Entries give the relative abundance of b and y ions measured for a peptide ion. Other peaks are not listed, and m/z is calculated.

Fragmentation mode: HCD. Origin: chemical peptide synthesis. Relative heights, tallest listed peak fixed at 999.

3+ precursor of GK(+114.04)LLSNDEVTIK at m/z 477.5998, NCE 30
147.1128 549 y1
230.6601 20 y4++
260.1969 260 y2
295.1814 20 y5++
300.1666 370 b2
307.1870 40 b5++
352.6949 30 y6++
361.2445 649 y3
409.7163 40 y7++
413.2507 999 b3
421.7220 40 b7++
453.2324 30 y8++
460.3130 659 y4
509.7744 20 y9++
526.3348 290 b4
589.3555 460 y5
613.3668 180 b5
704.3825 669 y6
727.4097 30 b6
818.4254 290 y7
905.4575 490 y8
971.4792 40 b8
1018.5415 30 y9

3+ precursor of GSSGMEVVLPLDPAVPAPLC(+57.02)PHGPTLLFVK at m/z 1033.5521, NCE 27
246.1812 12 y2
393.2496 35 y3
420.1548 47 b5
506.3337 24 y4
549.1973 71 b6
648.2657 200 b7
739.9130 118 y13++
747.3342 247 b8
775.4316 12 y14++
817.5182 12 y7
823.9580 458 y15++
860.4182 282 b9
873.4922 47 y16++
874.5397 71 y8
957.5371 635 y18++
1015.0506 71 y19++
1071.5927 24 y20++
1108.6514 82 y10
1120.1190 999 y21++
1176.6610 317 y22++
1185.5820 24 b12
1226.1953 129 y23++
1268.6820 24 y11
1275.7295 35 y24++
1340.2507 35 y25++
1452.7402 12 b15
1478.8188 94 y13
1549.8560 24 y14
1646.9087 494 y15
1745.9771 24 y16
1914.0670 24 y18

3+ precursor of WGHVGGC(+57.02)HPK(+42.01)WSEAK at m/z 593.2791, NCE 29
147.1128 250 y1
218.1499 559 y2
244.1080 24 b2
381.1670 405 b3
434.2245 59 y4
444.2347 619 y7++
446.1876 71 b8++
480.2354 155 b4
512.7642 71 y8++
537.2568 12 b5
579.7667 95 b10++
594.2783 24 b6
620.3038 131 y5
621.2902 83 y10++
649.8010 999 y11++
672.8064 48 b11++
699.3351 881 y12++
716.3224 83 b12++
754.3090 71 b7
767.8646 190 y13++
780.8437 202 b13++
790.4094 83 y6
796.3754 333 y14++
816.3622 71 b14++
887.4622 606 y7
891.3679 155 b8
1298.5946 24 y11